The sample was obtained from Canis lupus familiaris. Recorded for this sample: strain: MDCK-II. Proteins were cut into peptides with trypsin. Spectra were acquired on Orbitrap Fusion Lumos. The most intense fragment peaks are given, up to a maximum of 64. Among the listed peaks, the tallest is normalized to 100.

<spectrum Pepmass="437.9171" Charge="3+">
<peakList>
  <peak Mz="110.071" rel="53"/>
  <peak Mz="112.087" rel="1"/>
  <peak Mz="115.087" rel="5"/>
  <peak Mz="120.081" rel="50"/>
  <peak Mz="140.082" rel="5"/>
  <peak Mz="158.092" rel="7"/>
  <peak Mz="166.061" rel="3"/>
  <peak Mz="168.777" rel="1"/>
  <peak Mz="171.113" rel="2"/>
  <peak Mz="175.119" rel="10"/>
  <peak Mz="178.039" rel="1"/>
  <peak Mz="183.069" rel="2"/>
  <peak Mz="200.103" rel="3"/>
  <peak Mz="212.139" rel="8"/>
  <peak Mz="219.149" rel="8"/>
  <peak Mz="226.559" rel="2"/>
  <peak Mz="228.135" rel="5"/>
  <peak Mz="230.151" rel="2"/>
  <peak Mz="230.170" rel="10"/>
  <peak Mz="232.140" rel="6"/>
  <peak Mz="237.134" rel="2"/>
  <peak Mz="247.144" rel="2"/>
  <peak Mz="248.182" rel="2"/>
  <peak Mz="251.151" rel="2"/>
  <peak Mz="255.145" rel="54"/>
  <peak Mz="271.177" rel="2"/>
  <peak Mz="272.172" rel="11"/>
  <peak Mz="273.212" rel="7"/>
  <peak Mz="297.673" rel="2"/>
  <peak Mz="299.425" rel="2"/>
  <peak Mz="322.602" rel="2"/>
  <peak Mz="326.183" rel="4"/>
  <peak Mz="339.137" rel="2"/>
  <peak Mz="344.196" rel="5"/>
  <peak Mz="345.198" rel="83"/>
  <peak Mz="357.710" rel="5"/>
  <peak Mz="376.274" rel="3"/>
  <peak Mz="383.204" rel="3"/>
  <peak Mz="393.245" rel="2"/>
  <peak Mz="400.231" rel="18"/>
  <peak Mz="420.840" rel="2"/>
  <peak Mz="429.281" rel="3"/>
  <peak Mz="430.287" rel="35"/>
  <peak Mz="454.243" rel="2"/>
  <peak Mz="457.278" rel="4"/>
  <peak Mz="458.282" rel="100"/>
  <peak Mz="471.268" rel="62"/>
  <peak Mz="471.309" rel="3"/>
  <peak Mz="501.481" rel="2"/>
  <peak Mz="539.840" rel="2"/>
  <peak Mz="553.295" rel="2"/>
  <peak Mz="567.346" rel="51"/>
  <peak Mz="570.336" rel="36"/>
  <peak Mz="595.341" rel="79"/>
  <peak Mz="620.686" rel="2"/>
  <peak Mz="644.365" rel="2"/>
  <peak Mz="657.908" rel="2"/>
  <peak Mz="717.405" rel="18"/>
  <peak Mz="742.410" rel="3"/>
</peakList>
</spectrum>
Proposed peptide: [TMT6plex]-DIHFVAGAPR
Confidence: 0.99
Alternative assignments: none in contention
Mods: a TMT 6/10/11-plex tag on the N-terminus; Calculated monoisotopic mass: 1310.7298 Da; Share of listed intensity explained: 89%; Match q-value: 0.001; Neutral mass: 1310.729 Da
Assignments: b2 (458.282), b1 (345.198), b3 (595.341), y5 (471.268), y2-NH3 (255.145), imm. H (110.071), a3 (567.346), imm. F (120.081), y6 (570.336), a2 (430.287), y4 (400.231), y7 (717.405), y2 (272.172), y1 (175.119), tag ion (230.170), FV-CO internal (219.149), y1-NH3 (158.092), VAG internal (228.135), y3-NH3 (326.183), b4 (742.410), AGA internal (200.103), y4-NH3 (383.204), IH internal (251.151), FV internal (247.144), VA internal (171.113), y5-NH3 (454.243), imm. R-NH3 (112.087)